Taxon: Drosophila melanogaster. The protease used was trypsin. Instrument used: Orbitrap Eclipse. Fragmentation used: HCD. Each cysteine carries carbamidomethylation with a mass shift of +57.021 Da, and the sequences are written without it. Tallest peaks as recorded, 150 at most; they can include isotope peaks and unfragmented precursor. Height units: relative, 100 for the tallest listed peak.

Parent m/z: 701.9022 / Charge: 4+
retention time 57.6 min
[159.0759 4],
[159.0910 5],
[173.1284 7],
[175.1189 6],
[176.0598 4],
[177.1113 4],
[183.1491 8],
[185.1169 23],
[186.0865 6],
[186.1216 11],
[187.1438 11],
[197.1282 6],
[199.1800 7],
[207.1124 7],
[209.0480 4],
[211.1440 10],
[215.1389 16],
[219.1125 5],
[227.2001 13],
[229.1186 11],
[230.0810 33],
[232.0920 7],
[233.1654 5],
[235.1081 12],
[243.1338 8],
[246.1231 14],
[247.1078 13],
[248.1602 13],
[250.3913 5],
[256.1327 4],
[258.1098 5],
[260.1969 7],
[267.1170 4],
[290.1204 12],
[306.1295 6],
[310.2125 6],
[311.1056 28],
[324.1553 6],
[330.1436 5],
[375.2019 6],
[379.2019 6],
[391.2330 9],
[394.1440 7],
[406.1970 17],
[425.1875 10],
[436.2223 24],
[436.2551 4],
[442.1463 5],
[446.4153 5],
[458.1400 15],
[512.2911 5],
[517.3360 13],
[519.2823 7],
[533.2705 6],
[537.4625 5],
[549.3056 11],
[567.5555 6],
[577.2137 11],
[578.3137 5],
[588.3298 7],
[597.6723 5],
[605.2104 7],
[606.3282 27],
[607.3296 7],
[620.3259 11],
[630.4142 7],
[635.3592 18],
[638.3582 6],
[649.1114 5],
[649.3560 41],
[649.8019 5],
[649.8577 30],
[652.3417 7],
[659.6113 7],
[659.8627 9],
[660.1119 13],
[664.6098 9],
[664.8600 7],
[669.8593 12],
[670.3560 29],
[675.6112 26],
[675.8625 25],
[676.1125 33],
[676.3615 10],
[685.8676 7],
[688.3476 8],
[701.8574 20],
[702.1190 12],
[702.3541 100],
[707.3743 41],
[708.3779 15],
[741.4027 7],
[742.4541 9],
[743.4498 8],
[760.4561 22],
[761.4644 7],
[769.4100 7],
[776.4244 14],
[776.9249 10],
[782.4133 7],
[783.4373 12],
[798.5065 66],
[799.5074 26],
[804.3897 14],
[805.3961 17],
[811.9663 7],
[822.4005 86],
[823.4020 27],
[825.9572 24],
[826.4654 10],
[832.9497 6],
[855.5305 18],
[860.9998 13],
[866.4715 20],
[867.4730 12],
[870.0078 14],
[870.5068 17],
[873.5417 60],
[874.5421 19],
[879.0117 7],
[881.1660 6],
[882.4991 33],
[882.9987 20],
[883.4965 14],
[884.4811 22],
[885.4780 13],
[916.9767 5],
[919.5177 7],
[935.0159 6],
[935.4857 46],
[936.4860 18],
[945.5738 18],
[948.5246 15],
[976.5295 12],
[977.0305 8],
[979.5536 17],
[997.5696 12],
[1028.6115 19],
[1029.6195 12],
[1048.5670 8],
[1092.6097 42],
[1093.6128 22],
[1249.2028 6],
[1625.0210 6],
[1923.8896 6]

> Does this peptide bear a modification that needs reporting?
No modifications to list.

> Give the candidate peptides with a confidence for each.
ELYIKLIPNKTAGTLTIIDTGIGMTK
Conf.: 0.99

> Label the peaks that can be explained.
a2 = 215.1389, b2 = 243.1338, y2 = 248.1602, y3 = 379.2019, b3 = 406.1970, y4 = 436.2223, b4 = 519.2823, y5 = 549.3056, y6 = 606.3282, y6 M+1 = 607.3296, y7 = 707.3743, y7 M+1 = 708.3779, b6-H2O = 742.4541, b6 = 760.4561, b6 M+1 = 761.4644, y8-H2O = 804.3897, y8 = 822.4005, y8 M+1 = 823.4020, b7-H2O = 855.5305, b16-H2O++ = 870.0078, b16-NH3++ = 870.5068, b7 = 873.5417, b7 M+1 = 874.5421, b16++ = 879.0117, y9 = 935.4857, y9 M+1 = 936.4860, y10 = 1048.5670

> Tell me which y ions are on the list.
y2, y3, y4, y5, y6, y7, y8, y9 and y10.

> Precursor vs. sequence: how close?
The expected m/z is 701.9015, making the error +1.0 ppm.

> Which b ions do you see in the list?
b2, b3, b4, b6, b7 and b16.

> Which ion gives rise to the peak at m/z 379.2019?
m/z 379.2019 is due to y3, that is, the last 3 residues (MTK), charge 1+.